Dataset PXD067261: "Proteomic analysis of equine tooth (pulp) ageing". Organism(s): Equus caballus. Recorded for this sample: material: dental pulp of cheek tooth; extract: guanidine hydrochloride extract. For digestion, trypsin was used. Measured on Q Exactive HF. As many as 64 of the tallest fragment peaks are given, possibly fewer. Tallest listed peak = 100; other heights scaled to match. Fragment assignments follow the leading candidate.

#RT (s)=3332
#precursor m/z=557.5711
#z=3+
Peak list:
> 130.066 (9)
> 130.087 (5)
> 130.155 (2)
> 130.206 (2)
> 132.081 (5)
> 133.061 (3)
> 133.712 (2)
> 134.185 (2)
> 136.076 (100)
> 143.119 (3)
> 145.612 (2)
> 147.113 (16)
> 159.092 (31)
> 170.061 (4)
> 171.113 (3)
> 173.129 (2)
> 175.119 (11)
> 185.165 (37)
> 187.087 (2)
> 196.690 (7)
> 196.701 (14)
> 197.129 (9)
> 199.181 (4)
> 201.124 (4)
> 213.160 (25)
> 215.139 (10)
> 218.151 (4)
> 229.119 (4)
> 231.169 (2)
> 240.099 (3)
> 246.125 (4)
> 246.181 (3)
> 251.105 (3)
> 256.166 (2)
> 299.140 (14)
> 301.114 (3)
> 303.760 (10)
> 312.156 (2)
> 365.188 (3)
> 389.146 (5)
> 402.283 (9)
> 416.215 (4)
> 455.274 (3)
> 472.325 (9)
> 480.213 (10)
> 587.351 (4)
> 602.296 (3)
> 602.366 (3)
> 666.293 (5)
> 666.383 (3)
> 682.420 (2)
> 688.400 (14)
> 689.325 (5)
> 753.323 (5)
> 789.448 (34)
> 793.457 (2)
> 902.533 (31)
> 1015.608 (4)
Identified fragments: 147.113 = y1+ +K | 218.151 = y2+ +A | 365.188 = y3+ +M[Oxidation] | 480.213 = y4+ +D | 666.293 = y5+ +W | 753.323 = y6+ +S | 130.087 = y1-NH3+ | 201.124 = y2-NH3+ | 416.215 = y4-CH4SO+ | 602.296 = y5-CH4SO+ | 689.325 = y6-CH4SO+ | 299.140 = a2+ | 389.146 = internal-SWD | 136.076 = Y immonium | 159.092 = W immonium
Candidates: {"YYWGGQYSWDM[Oxidation]AK": 0.99}
Mods: oxidation on M11 | Calculated mass: 1669.6871 Da | Precursor error: +2.6 ppm | Share of listed intensity explained: 41% | From protein: Fibrinogen beta chain (FGB, F6PH38) | Location: 450-462 | Protein's organism: Equus caballus | Precursor neutral mass: 1669.691 Da | Order taken from the database: Y1-Y7
Likely co-fragmented peptide: VLITTDLLAR (2+), giving 175.119 = y1+ | 213.160 = b2+ | 472.325 = y4+ | 587.351 = y5+ | 688.400 = y6+ | 789.448 = y7+ | 902.533 = y8+